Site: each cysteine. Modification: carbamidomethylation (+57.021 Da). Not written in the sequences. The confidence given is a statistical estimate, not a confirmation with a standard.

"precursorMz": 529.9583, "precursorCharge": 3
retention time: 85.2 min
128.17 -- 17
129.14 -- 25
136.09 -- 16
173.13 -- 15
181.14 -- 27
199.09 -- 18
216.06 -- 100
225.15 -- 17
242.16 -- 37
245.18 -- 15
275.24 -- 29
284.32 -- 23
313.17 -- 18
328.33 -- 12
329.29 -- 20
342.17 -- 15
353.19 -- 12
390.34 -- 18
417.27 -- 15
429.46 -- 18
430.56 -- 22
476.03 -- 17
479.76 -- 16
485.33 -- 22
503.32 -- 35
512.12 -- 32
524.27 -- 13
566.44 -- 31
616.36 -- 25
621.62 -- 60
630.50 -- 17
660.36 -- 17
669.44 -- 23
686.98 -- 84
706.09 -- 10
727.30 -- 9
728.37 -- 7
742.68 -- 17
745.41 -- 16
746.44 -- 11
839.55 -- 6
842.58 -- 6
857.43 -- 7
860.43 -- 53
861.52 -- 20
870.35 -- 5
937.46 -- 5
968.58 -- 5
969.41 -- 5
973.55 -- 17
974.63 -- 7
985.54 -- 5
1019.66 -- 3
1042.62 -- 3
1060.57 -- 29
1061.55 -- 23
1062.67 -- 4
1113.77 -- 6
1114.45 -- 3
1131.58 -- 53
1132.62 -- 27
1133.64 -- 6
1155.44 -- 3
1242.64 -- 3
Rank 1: SQLQASIDEILDKK - 99%
Modified residues: none
Elemental formula: C68H118N18O25
Theoretical neutral mass: 1586.8516 Da
Mass error: +1.0 ppm
Explained intensity: 54%
Bonds covered: 11 of 13
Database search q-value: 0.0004
Protein match: Apolipoprotein B-100 (apoba, A0A8N7T7N7)
Species: Danio rerio
Observed mass: 1586.853 Da
Peak labels:
y2 +KK 275.24
y3 +D 390.34
y4 +L 503.32
y5 +I 616.36
y6 +E 745.41
y7 +D 860.43
y7++ 430.56
y8 +I 973.55
y9 +S 1060.57
y10 +A 1131.58
y10++ 566.44
y11++ +Q 630.50
y12++ +L 686.98
b2 +SQ 216.06
b3 +L 329.29
y4-H2O 485.33
y9-H2O 1042.62
y11-NH3 1242.64
b2-NH3 199.09
parent-H2O+++ 524.27
y7 13C 861.52
y8 13C 974.63
y9 13C 1061.55
y10 13C 1132.62

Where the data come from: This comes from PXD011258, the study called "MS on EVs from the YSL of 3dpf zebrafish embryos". Sample source (organism): Danio rerio. Sample conditions: material: extracellular vesicles. Proteins were cut into peptides with trypsin. MS/MS on LTQ Orbitrap, fragmentation by HCD. Fragment tolerance: 0.5 m/z.